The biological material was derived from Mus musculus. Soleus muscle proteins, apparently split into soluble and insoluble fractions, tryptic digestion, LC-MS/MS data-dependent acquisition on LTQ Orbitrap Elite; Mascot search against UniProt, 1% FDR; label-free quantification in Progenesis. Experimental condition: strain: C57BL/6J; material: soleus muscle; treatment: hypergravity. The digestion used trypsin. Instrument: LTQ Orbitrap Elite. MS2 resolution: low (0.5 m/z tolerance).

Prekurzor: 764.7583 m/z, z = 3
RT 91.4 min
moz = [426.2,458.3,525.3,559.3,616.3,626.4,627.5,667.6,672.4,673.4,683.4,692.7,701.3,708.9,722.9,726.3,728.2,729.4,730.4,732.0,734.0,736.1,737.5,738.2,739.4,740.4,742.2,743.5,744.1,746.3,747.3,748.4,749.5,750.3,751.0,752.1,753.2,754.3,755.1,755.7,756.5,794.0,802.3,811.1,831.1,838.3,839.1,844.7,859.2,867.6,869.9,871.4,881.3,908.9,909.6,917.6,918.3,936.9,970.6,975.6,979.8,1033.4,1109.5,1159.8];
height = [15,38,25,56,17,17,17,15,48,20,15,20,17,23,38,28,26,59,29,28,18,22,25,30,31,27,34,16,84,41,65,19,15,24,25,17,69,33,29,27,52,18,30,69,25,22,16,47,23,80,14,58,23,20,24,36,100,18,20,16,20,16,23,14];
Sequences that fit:
1. [+57.0215]-GIAVHPELFSIDNGLLTPTLK: speculative, 25%
Measured neutral mass: 2291.253 Da
Explained peaks:
458.3,y4
559.3,y5
672.4,y6
831.1,y15^2
1033.4,y19^2
811.1,b15^2
867.6,b16^2
918.3,b17^2
673.4,y6 iso1